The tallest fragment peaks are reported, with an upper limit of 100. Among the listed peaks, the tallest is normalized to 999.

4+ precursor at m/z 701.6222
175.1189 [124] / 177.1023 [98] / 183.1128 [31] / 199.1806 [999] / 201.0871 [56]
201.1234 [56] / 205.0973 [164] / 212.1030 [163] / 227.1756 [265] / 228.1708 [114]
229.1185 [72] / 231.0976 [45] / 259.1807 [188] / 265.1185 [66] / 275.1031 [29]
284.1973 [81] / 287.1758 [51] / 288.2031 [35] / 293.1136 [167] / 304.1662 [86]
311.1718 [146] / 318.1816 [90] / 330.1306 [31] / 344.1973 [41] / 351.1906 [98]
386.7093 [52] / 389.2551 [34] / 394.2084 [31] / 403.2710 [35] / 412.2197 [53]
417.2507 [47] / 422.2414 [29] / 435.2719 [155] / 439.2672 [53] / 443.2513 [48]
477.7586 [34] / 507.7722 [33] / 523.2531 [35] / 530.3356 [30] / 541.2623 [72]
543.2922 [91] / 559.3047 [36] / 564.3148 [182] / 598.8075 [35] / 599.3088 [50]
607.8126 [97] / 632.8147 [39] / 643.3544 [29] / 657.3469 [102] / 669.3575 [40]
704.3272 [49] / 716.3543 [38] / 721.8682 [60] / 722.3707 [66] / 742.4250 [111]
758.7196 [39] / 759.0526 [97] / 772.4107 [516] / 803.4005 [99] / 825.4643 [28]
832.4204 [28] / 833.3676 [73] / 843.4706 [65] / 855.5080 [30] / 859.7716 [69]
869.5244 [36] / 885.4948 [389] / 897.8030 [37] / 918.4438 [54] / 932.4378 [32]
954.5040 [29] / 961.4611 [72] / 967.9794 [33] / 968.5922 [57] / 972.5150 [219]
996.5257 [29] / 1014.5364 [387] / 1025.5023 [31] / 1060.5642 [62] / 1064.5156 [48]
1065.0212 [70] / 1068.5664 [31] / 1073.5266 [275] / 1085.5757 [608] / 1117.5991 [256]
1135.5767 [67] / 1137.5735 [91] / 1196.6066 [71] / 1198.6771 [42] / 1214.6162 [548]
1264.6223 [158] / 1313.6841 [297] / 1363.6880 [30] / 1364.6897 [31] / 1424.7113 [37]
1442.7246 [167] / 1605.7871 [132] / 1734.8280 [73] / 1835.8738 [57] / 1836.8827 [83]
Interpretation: LLGFVKPNVTEYEVEAELAHEFIR
Confidence: confident
Not ruled out: n/a
Calculated monoisotopic mass: 2802.4592 Da | Intensity explained: 81% | Cleavages seen: 20 of 23 | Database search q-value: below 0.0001 | Source protein: Xaa-Pro aminopeptidase (Fjoh_0688, A5FM47) | Measured neutral mass: 2802.460 Da | Order not shown by the fragments: F4-V5, P7-N8
Peak labels: y1 175.1189; y2 288.2031; y3 435.2719; y4 564.3148; y5^2 351.1906; y6 772.4107; y6^2 386.7093; y7 885.4948; y7^2 443.2513; y8 1014.5364; y8^2 507.7722; y9 1085.5757; y9^2 543.2922; y10 1214.6162; y10^2 607.8126; y11 1313.6841; y11^2 657.3469; y12 1442.7246; y12^2 721.8682; y13 1605.7871; y13^2 803.4005; y14 1734.8280; y15 1835.8738; y15^2 918.4438; y16^2 967.9794; y18^2 1073.5266; y19^2 1137.5735; y19^3 758.7196; y22^3 859.7716; b2 227.1756; b3 284.1973; b5 530.3356; b8 869.5244; b9 968.5922; b11 1198.6771; y8-18 996.5257; y10-18 1196.6066; y10-18^2 598.8075; y12-18 1424.7113; y18-18^2 1064.5156; y18-17^2 1065.0212; a2 199.1806; int. GF-28 177.1023; int. VT-18 183.1128; int. EA 201.0871; int. VT 201.1234; int. GF 205.0973; int. PN 212.1030; int. VK 228.1708; int. EV 229.1185; int. TE 231.0976; int. EY-28 265.1185; int. EY-18 275.1031; int. EY 293.1136; int. GFV 304.1662; int. PNV 311.1718; int. LGF 318.1816; int. EAE 330.1306; int. PNVT 412.2197; int. LGFV 417.2507; int. VKPN 439.2672; int. PNVTE 541.2623; int. PNVTEY 704.3272; y10-18^2 M+1 599.3088; y12^2 M+1 722.3707; y19^3 M+1 759.0526; y15 M+1 1836.8827

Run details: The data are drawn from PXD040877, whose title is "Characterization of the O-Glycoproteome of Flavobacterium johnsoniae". Taxonomy: Flavobacterium johnsoniae UW101. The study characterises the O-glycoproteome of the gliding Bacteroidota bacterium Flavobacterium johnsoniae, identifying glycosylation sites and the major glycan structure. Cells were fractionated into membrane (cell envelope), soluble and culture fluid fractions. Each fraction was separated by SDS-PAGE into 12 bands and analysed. Sample conditions: strain: UW101; extract: SDS-PAGE gel bands, trypsin digest. Protease: trypsin. Acquisition instrument: Orbitrap Fusion Lumos.